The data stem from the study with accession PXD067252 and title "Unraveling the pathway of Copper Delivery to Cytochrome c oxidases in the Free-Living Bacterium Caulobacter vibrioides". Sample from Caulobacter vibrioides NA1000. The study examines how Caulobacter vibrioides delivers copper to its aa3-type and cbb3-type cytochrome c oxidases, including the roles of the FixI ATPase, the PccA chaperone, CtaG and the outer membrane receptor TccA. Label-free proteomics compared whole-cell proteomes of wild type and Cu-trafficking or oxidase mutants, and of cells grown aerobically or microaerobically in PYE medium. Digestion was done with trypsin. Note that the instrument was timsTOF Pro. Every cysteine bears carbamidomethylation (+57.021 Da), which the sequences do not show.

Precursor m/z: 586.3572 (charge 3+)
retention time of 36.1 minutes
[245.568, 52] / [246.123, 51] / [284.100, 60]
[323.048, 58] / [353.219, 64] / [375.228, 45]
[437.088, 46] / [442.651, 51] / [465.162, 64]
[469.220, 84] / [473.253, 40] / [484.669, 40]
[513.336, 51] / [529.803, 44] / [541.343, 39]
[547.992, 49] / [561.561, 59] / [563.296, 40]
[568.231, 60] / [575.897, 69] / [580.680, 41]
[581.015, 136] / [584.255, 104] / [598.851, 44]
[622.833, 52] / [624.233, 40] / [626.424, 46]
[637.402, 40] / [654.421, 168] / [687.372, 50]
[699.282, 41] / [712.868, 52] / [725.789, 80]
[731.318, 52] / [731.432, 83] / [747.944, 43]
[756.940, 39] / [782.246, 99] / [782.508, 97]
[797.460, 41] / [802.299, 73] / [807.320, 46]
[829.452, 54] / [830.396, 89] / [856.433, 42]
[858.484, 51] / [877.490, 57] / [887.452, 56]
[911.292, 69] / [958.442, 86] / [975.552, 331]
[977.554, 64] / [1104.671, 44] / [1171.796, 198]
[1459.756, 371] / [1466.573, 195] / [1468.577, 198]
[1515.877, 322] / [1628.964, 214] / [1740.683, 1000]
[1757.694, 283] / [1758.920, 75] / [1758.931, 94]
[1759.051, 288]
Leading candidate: KIEAVIKPFKLDEVK - 99%
Mods: none
Theoretical neutral mass: 1756.0499 Da
Error: -0.0 ppm
Intensity explained: 23%
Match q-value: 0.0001
Protein: Nitrogen regulatory protein P-II (glnB, A0A0H3C8U4)
Position in protein: 3-17
Organism: Caulobacter vibrioides
Measured neutral mass: 1756.050 Da
Stretches of unproven order: E3-V5, P8-F9, K10-D12, E13-K15
Interpreted peaks: 375.228: y3 | 731.432: y6 | 975.552: y8 | 1515.877: y13 | 1628.964: y14 | 541.343: b5 | 654.421: b6 | 782.508: b7 | 353.219: b3-H2O | 637.402: b6-NH3 | 797.460: b14-NH3^2 | 626.424: a6 | 580.680: precursor-NH3^3